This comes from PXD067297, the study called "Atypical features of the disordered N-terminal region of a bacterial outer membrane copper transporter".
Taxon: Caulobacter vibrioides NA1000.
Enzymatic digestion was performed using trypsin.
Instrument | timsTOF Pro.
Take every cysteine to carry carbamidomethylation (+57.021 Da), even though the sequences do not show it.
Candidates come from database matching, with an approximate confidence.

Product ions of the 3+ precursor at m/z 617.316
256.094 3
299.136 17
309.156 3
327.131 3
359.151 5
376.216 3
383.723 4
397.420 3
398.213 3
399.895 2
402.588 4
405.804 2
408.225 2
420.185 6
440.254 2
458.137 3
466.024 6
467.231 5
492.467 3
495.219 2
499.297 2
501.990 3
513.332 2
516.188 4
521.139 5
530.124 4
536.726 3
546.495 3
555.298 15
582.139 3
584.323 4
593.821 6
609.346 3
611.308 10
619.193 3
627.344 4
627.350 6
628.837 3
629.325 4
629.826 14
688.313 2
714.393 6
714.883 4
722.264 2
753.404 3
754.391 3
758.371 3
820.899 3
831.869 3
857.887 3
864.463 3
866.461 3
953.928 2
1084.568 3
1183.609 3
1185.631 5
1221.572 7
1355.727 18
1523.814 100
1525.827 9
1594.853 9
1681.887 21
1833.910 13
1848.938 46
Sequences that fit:
- GES[-18.0106]APAVATGDGVKEPLNR [20%]
- GE[-18.0106]SAPAVATGDGVKEPLNR [15%]
Fragment matches (top candidate): 499.297 is y(4), 1084.568 is y(10), 1185.631 is y(11), 628.837 is y(12)^2, 1355.727 is y(13), 1523.814 is y(15), 1594.853 is y(16), 555.298 is y(17)^3, 256.094 is b(3), 327.131 is b(4), 495.219 is b(6), 753.404 is y(15)-H2O^2, 299.136 is a(4), 611.308 is prec-H2O^3, 309.156 is int. S[-18.0106]APA